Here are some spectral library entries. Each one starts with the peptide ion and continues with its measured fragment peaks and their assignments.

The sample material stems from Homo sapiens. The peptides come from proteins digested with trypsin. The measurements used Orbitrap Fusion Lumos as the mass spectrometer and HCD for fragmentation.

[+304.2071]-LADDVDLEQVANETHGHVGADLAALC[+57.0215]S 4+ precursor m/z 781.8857
(113.042 20)
(117.166 24)
(124.579 21)
(124.635 20)
(136.229 25)
(152.266 22)
(157.061 53)
(159.646 24)
(164.793 23)
(169.205 23)
(171.036 26)
(174.645 24)
(178.405 999)
(178.412 576)
(178.416 38)
(178.419 28)
(199.786 33)
(217.436 28)
(217.956 28)
(243.134 27)
(248.070 89) <y2-H2O>
(249.054 34)
(249.483 31)
(266.080 225) <y2>
(369.591 29)
(409.732 67)
(418.299 34) <b1>
(455.099 31)
(456.669 31)
(467.246 45)
(489.334 41) <b2>
(509.721 31)
(523.789 48)
(588.308 41)
(640.309 33)
(672.818 45)
(677.310 32)
(701.873 47)
(707.689 29)
(717.355 47)
(719.390 241) <b4>
(722.354 30)
(750.380 41)
(818.454 66) <b5>
(825.397 106)
(831.072 299) <b21^3+>
(859.435 88)
(868.766 121) <b22^3+>
(869.101 224) <b22^3+ M+1>
(892.445 75) <b23^3+>
(916.123 35) <b24^3+>
(929.697 51)
(932.489 34)
(933.485 442) <b6>
(990.418 35)
(1006.127 33)
(1018.426 42)
(1046.570 115) <b7>
(1075.027 60) <b17^2+>
(1089.467 43)
(1125.065 41)
(1175.611 140) <b8>
(1202.554 38)
(1273.590 74)
(1303.669 63) <b9>
(1444.367 40)
(1572.764 31)
(1641.906 34)
(1658.162 37)
(1822.289 110)
Certainty: confident

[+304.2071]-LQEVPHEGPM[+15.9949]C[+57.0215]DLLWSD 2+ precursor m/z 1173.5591
(136.076 15)
(138.055 37)
(159.092 30) <imm(W)>
(178.400 33)
(178.407 999)
(178.413 161)
(178.416 36)
(204.087 28)
(230.170 40)
(235.119 14)
(243.026 19)
(305.214 36) <tag ion>
(389.149 18) <y3-H2O>
(390.303 37) <a1>
(407.156 14) <y3>
(418.299 96) <b1>
(419.257 13)
(433.273 24)
(451.320 54)
(456.155 20)
(479.279 13)
(513.176 13)
(518.327 15)
(520.153 25) <int. PM[+15.9949]C[+57.0215]D>
(546.357 51) <b2>
(548.373 56)
(569.315 39)
(577.174 15)
(578.346 25)
(597.826 39) <b8^2+>
(633.236 15) <int. PM[+15.9949]C[+57.0215]DL>
(647.405 37) <a3>
(651.436 15)
(669.426 13)
(675.400 220) <b3>
(687.869 18)
(690.259 20)
(719.872 16) <b10^2+>
(739.343 22)
(746.473 49) <a4>
(767.886 13)
(773.467 21)
(774.468 423) <b4>
(776.399 16)
(779.893 15)
(803.340 13)
(816.393 15)
(825.399 267)
(848.393 24) <b12-H2O^2+>
(857.398 257) <b12^2+>
(867.943 53)
(868.387 14)
(876.329 29)
(881.942 182)
(896.528 19)
(899.943 91)
(905.436 16)
(913.940 196) <b13^2+>
(924.486 62)
(928.725 21)
(929.475 14)
(938.483 129)
(940.326 43)
(956.485 29)
(961.421 14)
(967.563 15)
(970.482 118) <b14^2+>
(980.585 16) <a6>
(984.519 25)
(989.414 29)
(1008.580 106) <b6>
(1010.025 14)
(1017.523 22)
(1025.420 16)
(1029.489 13)
(1031.521 18)
(1049.523 16)
(1053.413 24)
(1064.021 17)
(1075.041 13)
(1102.497 40)
(1109.625 35) <a7>
(1133.058 20)
(1137.621 92) <b7>
(1141.562 62) <prec-CH4SO^2+>
(1152.474 14) <y9>
(1164.566 16)
(1166.494 19)
(1194.642 44) <b8>
(1378.778 30)
(1379.781 35)
(1411.591 20) <y12-CH4SO>
(1450.817 13)
(1492.663 13)
(1508.646 88) <y13-CH4SO>
(1572.642 42) <y13>
(1649.785 23) <b12-CH4SO>
(1690.979 13)
(1691.961 21)
(1820.380 25)
Certainty: confident

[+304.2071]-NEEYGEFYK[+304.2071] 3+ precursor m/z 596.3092
(110.071 23)
(114.051 14)
(119.049 26)
(120.081 692) <imm(F)>
(120.084 15)
(120.086 18)
(136.076 866) <imm(Y)>
(136.082 18)
(153.065 16)
(159.076 29) <int. GE-CO>
(162.022 23)
(170.044 58)
(175.119 22)
(178.408 245)
(179.048 74)
(187.071 136) <int. GE>
(193.097 14) <int. YG-CO>
(221.092 68) <int. YG>
(227.066 15)
(227.102 24)
(230.170 69)
(231.112 34)
(232.176 13)
(233.180 33)
(244.129 17)
(249.123 33) <int. EF-CO>
(250.085 28)
(274.690 18)
(277.118 17) <int. EF>
(283.144 120)
(284.656 20)
(288.134 16)
(305.214 75) <tag ion>
(307.695 69) <y2^2+>
(323.215 17)
(323.226 15)
(334.139 23) <int. GEF>
(339.175 24)
(350.134 66) <int. EYG>
(355.161 49)
(367.206 14)
(380.185 16)
(388.287 52)
(418.298 22)
(419.257 122) <b1>
(420.241 14)
(420.706 26)
(426.198 17)
(449.217 17)
(450.317 33)
(451.320 999) <y1>
(468.278 31)
(519.309 14)
(520.305 36) <a2>
(548.300 290) <b2>
(548.372 28)
(566.346 25)
(578.310 63)
(580.823 14)
(604.239 19)
(613.381 20)
(614.383 779) <y2>
(631.339 43)
(645.425 22)
(649.347 105) <a3>
(653.379 14)
(659.332 44) <b3-H2O>
(662.368 46)
(676.338 20)
(677.342 783) <b3>
(678.383 39)
(705.410 14)
(733.404 21)
(759.380 54)
(760.383 106)
(761.451 236) <y3>
(765.358 36)
(790.424 26)
(806.421 16)
(807.422 23)
(812.410 75) <a4>
(822.393 27) <b4-H2O>
(840.405 248) <b4>
(859.447 29)
(872.470 14)
(873.467 38) <y4-NH3>
(879.415 14) <b5-H2O>
(890.494 27) <y4>
(897.426 308) <b5>
(922.455 24)
(947.515 47) <y5>
(950.456 32)
(998.473 120) <a6>
(1008.459 13) <b6-H2O>
(1009.456 29)
(1026.468 540) <b6>
(1030.500 13)
(1092.518 16)
(1145.542 27) <a7>
(1173.536 55) <b7>
Certainty: confident